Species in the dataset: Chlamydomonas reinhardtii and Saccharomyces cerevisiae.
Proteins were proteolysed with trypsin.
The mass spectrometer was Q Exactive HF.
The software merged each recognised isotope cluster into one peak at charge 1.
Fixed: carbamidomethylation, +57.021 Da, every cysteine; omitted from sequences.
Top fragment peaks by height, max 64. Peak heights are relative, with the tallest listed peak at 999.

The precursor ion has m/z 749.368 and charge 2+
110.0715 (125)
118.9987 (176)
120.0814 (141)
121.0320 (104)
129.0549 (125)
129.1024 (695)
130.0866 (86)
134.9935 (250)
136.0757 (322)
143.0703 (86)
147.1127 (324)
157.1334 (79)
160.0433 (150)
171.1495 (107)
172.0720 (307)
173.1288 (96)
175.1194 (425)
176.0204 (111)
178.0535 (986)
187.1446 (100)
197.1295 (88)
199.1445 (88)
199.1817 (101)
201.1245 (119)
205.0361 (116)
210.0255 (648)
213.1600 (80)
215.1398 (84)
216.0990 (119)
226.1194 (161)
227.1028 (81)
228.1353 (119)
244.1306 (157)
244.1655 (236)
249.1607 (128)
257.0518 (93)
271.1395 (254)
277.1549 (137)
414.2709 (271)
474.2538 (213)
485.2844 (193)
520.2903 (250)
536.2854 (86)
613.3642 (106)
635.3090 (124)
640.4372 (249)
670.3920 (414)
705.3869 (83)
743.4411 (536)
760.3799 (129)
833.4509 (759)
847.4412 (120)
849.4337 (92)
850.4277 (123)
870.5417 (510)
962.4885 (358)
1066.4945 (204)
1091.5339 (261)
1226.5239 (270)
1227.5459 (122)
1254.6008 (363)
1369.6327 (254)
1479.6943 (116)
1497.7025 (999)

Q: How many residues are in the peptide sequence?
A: 12 residues in total.

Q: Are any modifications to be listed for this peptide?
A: No, nothing to report.

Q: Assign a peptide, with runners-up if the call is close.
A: KDYEEYGPEIVR, probability 0.99

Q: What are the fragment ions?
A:
ion	m/z
imm. Y	136.0757
y(1)	175.1194
b(2)-H2O	226.1194
b(2)-NH3	227.1028
b(2)	244.1306
y(5)	613.3642
y(6)	670.3920
y(7)	833.4509
y(8)	962.4885
y(9)	1091.5339
y(10)	1254.6008
y(11)	1369.6327

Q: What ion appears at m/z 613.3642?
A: The peak at m/z 613.3642 is the ion y(5), which here means the last 5 residues (PEIVR), charge 1+.

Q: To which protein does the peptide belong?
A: Actin-related protein 3 (ARP3, P47117, Saccharomyces cerevisiae), residues 430 to 441.